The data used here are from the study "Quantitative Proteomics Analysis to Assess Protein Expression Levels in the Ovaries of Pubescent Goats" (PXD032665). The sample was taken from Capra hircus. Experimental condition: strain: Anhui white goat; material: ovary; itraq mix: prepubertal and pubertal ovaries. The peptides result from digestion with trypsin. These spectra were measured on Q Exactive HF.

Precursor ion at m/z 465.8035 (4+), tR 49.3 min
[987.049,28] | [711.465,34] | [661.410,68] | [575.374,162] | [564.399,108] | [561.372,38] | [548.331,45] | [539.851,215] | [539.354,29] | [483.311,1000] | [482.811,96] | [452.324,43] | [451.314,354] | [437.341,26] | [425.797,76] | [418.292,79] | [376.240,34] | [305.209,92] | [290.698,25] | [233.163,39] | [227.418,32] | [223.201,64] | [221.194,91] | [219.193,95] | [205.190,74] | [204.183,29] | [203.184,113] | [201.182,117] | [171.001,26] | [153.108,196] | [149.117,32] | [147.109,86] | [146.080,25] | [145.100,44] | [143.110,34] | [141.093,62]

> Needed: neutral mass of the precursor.
1859.185 Da [(m/z − 1.00728) × 4].

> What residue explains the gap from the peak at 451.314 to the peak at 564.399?
The residue mass of leucine or isoleucine (L/I) is 113.084, which matches the gap of 113.085.

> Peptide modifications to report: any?
Affirmative: an iTRAQ 8-plex tag on the N-terminus, an iTRAQ 8-plex tag on K2 and an iTRAQ 8-plex tag on K8.

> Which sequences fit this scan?
#1 [iTRAQ8plex]-LK[iTRAQ8plex]DLAFLK[iTRAQ8plex] - high

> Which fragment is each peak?
305.209 cleaved tag, 418.292 b1, 425.797 b2++, 451.314 y1, 483.311 b3++, 539.851 b4++, 548.331 internal-K[iTRAQ8plex]D, 564.399 y2, 575.374 b5++, 661.410 internal-K[iTRAQ8plex]DL, 711.465 y3

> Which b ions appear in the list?
b1, b2, b3, b4 and b5.

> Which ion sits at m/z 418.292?
m/z 418.292 is labelled b1, which refers to the first residue (L), charge 1+.